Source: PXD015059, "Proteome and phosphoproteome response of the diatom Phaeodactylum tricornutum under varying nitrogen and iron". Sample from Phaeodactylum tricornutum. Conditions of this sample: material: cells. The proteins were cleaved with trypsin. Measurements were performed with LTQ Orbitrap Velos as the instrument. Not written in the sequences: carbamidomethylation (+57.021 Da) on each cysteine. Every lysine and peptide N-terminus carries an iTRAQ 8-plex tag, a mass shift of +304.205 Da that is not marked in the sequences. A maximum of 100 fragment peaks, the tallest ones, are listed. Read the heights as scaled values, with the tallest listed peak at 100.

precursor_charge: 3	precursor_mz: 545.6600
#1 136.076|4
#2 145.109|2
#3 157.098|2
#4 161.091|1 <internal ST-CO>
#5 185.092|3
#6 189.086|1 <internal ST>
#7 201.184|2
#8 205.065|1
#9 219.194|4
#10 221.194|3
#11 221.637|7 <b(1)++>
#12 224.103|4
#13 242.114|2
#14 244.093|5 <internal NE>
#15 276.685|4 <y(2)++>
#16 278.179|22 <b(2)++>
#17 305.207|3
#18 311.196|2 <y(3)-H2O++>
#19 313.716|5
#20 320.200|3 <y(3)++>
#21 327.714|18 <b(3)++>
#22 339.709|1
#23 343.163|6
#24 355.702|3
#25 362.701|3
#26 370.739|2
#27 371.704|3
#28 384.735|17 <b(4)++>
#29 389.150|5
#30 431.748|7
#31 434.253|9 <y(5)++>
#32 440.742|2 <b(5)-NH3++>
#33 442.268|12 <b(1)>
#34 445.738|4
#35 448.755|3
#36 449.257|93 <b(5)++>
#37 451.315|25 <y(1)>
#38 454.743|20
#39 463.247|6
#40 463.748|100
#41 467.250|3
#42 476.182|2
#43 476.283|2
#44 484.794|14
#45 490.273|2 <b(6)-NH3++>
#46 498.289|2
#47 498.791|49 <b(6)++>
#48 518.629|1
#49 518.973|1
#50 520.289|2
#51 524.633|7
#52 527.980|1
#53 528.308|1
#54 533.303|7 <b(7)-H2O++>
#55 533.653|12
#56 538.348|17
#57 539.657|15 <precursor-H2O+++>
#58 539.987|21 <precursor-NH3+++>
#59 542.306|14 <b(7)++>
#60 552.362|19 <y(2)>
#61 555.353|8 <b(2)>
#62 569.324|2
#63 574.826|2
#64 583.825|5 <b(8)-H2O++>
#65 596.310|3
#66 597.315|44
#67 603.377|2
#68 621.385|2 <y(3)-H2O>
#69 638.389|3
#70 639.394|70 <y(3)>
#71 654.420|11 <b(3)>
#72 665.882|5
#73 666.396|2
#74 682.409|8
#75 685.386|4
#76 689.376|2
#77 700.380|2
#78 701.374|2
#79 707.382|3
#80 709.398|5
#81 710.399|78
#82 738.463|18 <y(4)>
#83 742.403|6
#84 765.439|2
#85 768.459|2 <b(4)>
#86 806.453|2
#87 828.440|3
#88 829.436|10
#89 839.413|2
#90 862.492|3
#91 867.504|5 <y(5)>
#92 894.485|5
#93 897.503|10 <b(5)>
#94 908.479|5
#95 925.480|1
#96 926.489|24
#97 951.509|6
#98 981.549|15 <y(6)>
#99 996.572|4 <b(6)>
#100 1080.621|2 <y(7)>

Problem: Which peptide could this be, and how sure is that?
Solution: {"HLVNEVSTK": 0.99}

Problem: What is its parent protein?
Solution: Carbamoyl phosphate synthase arginine-specific large chain (PHATRDRAFT_24195, B7GEG8), residues 149 to 157.

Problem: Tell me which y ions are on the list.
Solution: y1, y2, y3, y4, y5, y6 and y7.